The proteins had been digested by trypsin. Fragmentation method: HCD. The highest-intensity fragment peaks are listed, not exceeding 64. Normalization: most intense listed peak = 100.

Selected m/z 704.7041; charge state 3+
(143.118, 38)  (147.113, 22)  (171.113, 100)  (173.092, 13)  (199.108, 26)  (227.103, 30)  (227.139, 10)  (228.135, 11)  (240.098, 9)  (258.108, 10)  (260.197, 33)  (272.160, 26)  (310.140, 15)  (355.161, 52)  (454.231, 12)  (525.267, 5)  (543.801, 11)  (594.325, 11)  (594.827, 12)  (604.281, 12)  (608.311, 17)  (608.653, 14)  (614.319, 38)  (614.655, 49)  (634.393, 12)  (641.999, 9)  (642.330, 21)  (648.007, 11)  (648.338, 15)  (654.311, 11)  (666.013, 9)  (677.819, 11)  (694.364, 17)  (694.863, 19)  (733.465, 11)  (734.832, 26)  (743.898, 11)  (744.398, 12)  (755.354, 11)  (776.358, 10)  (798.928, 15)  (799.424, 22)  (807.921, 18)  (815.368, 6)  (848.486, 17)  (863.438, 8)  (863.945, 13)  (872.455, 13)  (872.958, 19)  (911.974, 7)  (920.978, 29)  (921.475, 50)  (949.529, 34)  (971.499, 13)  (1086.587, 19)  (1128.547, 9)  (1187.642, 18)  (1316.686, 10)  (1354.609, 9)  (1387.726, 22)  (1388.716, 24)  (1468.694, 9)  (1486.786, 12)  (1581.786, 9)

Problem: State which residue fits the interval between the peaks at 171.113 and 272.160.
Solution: The gap equals 101.047 and corresponds to threonine (T), which has a residue mass of 101.048.

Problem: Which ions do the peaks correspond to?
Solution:
143.118 → a2
147.113 → y1
171.113 → b2
173.092 → internal AT
199.108 → internal TP
227.103 → internal PE
228.135 → internal QV
240.098 → internal EQ-H2O
258.108 → internal EQ
260.197 → y2
272.160 → b3
355.161 → internal PEQ
454.231 → internal PEQV
525.267 → internal PEQVA
543.801 → y9²⁺
594.325 → y10²⁺
594.827 → y10²⁺ M+1
614.319 → y16³⁺
614.655 → y16³⁺ M+1
634.393 → y5
648.007 → y17³⁺
648.338 → y17³⁺ M+1
654.311 → internal PEQVAE
694.364 → y12²⁺
694.863 → y12²⁺ M+1
733.465 → y6
743.898 → y13²⁺
744.398 → y13²⁺ M+1
798.928 → y14-H2O²⁺
799.424 → y14-H2O²⁺ M+1
807.921 → y14²⁺
848.486 → y7
863.438 → y15-H2O²⁺
863.945 → y15-H2O²⁺ M+1
872.455 → y15²⁺
872.958 → y15²⁺ M+1
911.974 → y16-H2O²⁺
920.978 → y16²⁺
921.475 → y16²⁺ M+1
949.529 → y8
971.499 → y17²⁺
1086.587 → y9
1187.642 → y10
1316.686 → y11
1387.726 → y12
1486.786 → y13

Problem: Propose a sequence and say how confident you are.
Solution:
* VATPEQVAETHTDVFNILK, probability 99%